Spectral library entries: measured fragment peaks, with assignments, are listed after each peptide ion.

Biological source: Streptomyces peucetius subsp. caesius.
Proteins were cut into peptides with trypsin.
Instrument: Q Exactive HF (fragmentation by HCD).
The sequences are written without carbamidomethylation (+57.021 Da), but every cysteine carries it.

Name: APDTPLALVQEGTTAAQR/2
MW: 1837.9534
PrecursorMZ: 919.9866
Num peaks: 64
129.10 14
136.08 23
141.10 24 a2
169.10 19 b2
175.12 42 y1
183.15 21 internal PL-CO
185.09 9 internal PD-CO
211.14 26 internal PL
213.09 30 internal PD
217.08 9 internal DT
217.14 10
218.09 10
226.12 14
230.11 13
248.16 10
249.16 16
266.12 9 b3-H2O
270.11 10
282.18 47 internal PLA
284.12 27 b3
296.13 20 internal PDT-H2O
314.13 41 internal PDT
326.17 10
357.18 19 a4
359.18 13
367.16 21 b4-H2O
367.27 11
385.17 38 b4
395.27 26 internal PLAL
445.25 13 y4
473.27 40
494.34 10 internal PLALV
501.31 10
546.30 11 y5
557.26 10
577.30 12 b6-H2O
595.31 13 b6
647.35 10 y6
648.33 9 b7-H2O
666.34 9 b7
704.37 45 y7
727.41 83
727.90 12 y14^2
758.38 19
833.41 27 y8
842.42 10
846.44 9
902.53 14
906.42 12
910.96 18 prec-H2O^2
943.46 15 y9-H2O
944.44 11 y9-NH3
961.47 89 y9
977.45 9
989.57 12
1045.48 11
1060.54 94 y10
1069.60 9
1118.62 9
1173.62 95 y11
1244.66 54 y12
1357.73 19 y13
1454.80 100 y14
1670.85 11 y16
Estimated probability: 99%

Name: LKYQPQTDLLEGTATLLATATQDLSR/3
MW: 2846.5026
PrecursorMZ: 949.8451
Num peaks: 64
199.18 6
215.14 6 internal TL
225.02 8
226.12 24 internal QP
242.19 9 b2
256.13 6
262.15 13 y2
268.17 5
271.14 6
292.13 8 internal YQ
295.14 6
313.15 6
327.17 11 internal PQT
375.24 30 y3
399.17 13
420.22 8 internal KYQ
424.18 8
442.19 27 internal PQTD
448.22 10
470.20 10
490.26 15 y4
516.28 11 b4-NH3
527.28 6
533.31 14 b4
534.31 7
537.27 7
555.28 14 internal PQTDL
618.32 17 y5
668.37 12 internal PQTDLL
680.30 8
719.37 60 y6
744.39 8 b13^2
770.91 7 b14-H2O^2
790.41 50 y7
797.40 10
812.42 6
812.92 11
821.43 16 b15-H2O^2
830.93 6
836.46 28
873.44 10 y8-H2O
878.46 6 b16-NH3^2
891.45 90 y8
893.45 10
937.46 6
944.48 22 y9-H2O
962.49 100 y9
962.71 5
964.48 13
974.50 7 b8
1036.58 6
1057.55 13 y10-H2O
1075.57 78 y10
1087.57 13 b9
1088.55 8
1109.54 7
1110.56 7
1188.66 16 y11
1200.66 14 b10
1271.69 6 y12-H2O
1289.71 19 y12
1329.70 8 b11
1330.70 8 b11 isotope
1641.84 6 b15-H2O
Estimated probability: 99%